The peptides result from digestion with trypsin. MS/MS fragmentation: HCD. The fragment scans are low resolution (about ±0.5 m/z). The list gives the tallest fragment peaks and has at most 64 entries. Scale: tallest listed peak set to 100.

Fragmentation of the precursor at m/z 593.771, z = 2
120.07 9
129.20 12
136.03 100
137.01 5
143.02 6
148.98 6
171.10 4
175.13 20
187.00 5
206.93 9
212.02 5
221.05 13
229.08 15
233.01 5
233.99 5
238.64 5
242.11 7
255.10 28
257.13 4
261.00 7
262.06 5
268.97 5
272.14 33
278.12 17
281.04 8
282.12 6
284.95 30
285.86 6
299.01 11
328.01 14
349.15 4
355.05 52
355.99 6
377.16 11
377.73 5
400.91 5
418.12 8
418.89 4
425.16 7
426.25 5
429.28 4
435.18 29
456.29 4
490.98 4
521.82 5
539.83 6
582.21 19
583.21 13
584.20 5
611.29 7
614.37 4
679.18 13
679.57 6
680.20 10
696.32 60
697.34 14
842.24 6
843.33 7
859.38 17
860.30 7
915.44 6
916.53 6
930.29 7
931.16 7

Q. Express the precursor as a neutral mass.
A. Using (m/z − 1.00728) × 2, the mass is 1185.527 Da.

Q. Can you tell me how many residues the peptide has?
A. It has 9 residues.

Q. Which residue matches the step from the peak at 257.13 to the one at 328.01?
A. The residue mass of alanine (A) is 71.04, which matches the gap of 70.88.

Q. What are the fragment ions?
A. F immonium 120.07, Y immonium 136.03, y1 175.13, a2 229.08, y2-NH3 255.10, b2 257.13, y2 272.14, b3 328.01, y3-NH3 418.12, y3 435.18, y4 582.21, y5 696.32, y5 isotope 697.34, y6 859.38, y6 isotope 860.30, b7 915.44

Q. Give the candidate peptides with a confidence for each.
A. C(+39.99)LAYNFYPR
Conf.: fairly confident, 90%

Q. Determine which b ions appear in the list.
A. b2, b3 and b7.

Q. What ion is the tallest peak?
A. Peak m/z 136.03 -> Y immonium: the immonium ion of tyrosine.